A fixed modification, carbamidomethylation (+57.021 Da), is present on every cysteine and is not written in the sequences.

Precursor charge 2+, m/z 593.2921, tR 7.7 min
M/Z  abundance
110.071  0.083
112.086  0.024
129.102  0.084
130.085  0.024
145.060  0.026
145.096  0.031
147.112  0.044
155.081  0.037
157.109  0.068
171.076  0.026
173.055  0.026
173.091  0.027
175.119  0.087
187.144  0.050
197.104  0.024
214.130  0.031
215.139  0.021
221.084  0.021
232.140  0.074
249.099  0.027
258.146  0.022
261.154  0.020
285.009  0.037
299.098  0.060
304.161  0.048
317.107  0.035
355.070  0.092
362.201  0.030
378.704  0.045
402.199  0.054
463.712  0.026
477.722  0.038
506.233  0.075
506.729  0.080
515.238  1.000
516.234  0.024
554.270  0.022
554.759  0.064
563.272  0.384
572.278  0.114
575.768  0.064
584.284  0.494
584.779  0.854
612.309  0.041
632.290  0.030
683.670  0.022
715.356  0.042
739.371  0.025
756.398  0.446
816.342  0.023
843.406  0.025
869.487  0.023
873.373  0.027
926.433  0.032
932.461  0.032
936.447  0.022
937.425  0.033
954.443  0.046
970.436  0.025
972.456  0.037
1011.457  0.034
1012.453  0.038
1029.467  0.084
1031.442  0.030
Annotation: none made
Match: not identified
Observed mass: 1184.570 Da

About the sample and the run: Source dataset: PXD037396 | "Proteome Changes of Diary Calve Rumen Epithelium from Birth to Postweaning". Sample origin: Bos taurus. Recorded for this sample: strain: Holstein; material: rumen epithelium. The digesting enzyme was trypsin. Instrument: Q Exactive HF, HCD.